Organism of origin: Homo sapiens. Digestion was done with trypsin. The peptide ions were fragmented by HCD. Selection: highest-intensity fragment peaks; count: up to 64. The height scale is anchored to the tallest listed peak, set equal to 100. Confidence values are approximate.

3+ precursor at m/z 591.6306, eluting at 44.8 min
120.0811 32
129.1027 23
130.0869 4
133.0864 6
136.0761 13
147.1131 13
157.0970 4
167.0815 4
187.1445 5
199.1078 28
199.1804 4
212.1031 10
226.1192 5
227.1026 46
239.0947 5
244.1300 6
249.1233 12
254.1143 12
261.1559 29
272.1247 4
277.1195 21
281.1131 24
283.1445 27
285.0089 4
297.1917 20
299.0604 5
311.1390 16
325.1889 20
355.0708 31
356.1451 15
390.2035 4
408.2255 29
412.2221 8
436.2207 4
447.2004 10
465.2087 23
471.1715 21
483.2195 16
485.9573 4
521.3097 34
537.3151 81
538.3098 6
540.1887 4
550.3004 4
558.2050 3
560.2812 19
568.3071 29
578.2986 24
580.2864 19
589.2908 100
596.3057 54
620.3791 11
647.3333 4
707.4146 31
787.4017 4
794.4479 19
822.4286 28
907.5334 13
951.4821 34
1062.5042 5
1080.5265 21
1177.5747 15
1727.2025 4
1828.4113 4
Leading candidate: PSSPGGLPEEDSVLFNK
Match confidence: 99%
Molecular formula: C78H121N19O28 | Precursor mass error: +4.0 ppm | Intensity explained: 66% | Taxon: Homo sapiens | Measured neutral mass: 1771.870 Da
Fragment ions:
589.2908 → y10++
596.3057 → b7
227.1026 → PE internal
951.4821 → y8
521.3097 → y4
120.0811 → imm F
707.4146 → y6
261.1559 → y2
408.2255 → y3
568.3071 → a7
822.4286 → y7
199.1078 → PE-CO internal
578.2986 → b7-H2O
129.1027 → y1-H2O
465.2087 → b6-H2O
1080.5265 → y9
471.1715 → PEED internal
325.1889 → PGGL internal
580.2864 → y10-H2O++
483.2195 → b6
1177.5747 → y10
356.1451 → PEE internal
147.1131 → y1
254.1143 → b3-H2O
620.3791 → y5
212.1031 → PGG internal
244.1300 → a3
1062.5042 → y9-H2O
167.0815 → b2-H2O
157.0970 → a2
272.1247 → b3
130.0869 → y1-NH3
558.2050 → PEEDS internal